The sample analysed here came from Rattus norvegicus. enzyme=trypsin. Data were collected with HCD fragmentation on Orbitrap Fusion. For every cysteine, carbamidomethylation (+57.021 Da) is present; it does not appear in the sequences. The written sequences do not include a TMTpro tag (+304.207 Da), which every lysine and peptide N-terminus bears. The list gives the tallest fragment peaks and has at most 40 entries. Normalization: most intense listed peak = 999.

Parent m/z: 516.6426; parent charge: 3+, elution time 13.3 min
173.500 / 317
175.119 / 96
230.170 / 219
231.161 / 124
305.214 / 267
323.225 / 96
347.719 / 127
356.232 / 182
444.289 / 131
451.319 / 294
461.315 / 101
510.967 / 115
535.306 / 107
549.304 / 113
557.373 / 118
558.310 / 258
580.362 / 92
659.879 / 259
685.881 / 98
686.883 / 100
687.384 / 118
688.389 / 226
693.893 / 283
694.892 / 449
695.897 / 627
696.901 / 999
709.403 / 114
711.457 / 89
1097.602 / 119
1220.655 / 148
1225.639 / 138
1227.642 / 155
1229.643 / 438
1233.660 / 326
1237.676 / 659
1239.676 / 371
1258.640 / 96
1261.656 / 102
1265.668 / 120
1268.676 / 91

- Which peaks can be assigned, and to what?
  y1 +K = 451.319, y2 +E = 580.362, y3 +E = 709.403, b1 +R = 461.315, b1^2 = 231.161, b3 +IH = 711.457, b3^2 = 356.232, b6 +QEE = 1097.602, b6^2 = 549.304, y6-H2O^2 = 535.306, b2-NH3 = 557.373, b3-NH3^2 = 347.719, prec-NH3^3 = 510.967, tag ion = 305.214

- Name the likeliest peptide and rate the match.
  RIHQEEK
Estimated probability: 0.95
Next best: none

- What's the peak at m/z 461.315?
  For m/z 461.315, the assignment is b1: the first residue (R), charge 1+.

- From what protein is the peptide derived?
  Septin-8 (Septin8, B0BNF1), residues 375 to 381.